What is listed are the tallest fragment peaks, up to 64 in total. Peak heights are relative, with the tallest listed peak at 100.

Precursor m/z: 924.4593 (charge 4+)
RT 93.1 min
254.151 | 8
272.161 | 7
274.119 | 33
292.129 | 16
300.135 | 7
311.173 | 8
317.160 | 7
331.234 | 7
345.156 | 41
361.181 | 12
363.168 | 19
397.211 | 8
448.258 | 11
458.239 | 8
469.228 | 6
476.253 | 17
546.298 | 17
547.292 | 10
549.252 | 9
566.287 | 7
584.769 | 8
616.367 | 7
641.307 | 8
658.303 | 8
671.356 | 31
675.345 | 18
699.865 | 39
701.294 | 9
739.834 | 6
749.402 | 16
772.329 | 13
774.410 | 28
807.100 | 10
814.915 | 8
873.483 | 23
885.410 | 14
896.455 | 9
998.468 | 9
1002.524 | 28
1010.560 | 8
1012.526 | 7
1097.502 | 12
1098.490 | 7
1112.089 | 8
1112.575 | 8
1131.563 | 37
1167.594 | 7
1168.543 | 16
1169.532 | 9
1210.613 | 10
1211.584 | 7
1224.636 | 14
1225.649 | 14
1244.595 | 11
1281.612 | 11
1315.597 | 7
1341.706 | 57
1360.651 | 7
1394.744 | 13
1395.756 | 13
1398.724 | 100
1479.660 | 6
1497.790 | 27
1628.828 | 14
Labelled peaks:
361.181  y3
546.298  y4
675.345  y5
774.410  y6
873.483  y7
1002.524  y8
1131.563  y9
566.287  y9++
1341.706  y11
671.356  y11++
1398.724  y12
699.865  y12++
1497.790  y13
749.402  y13++
1628.828  y14
814.915  y14++
896.455  y15++
1224.636  y21++
292.129  b3
363.168  b4
476.253  b5
1360.651  b13
274.119  b3-H2O
345.156  b4-H2O
458.239  b5-H2O
1168.543  b22-H2O++
448.258  a5
254.151  int VGP
272.161  int SAI
397.211  int PEVA
469.228  int PIEE
Match: GFSAILAGDYDHLPEVAFYMVGPIEEVVEK[+57.0215]ADR 90%
Molecular formula: C168H252N40O52S | Precursor mass error: +1.5 ppm | Cleavages seen: 17 of 32 | Neutral mass: 3693.808 Da | Residues whose order the peaks leave open: G1-S3, L6-H12, P14-F18, P23-I24, A31-R33

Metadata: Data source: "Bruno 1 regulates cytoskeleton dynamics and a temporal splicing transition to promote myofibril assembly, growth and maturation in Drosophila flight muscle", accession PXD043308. Organism of origin: Drosophila melanogaster. Dissected flight muscle (30 flies per sample) processed with iST kit (trypsin); peptides separated on 25 cm C18 nanoLC column, 100 min gradient; Q Exactive HF, data-dependent top-10 acquisition, label-free. Experimental condition: material: flight muscle. Proteins were proteolysed with trypsin. Instrument used: Q Exactive HF. Fragmentation used: HCD.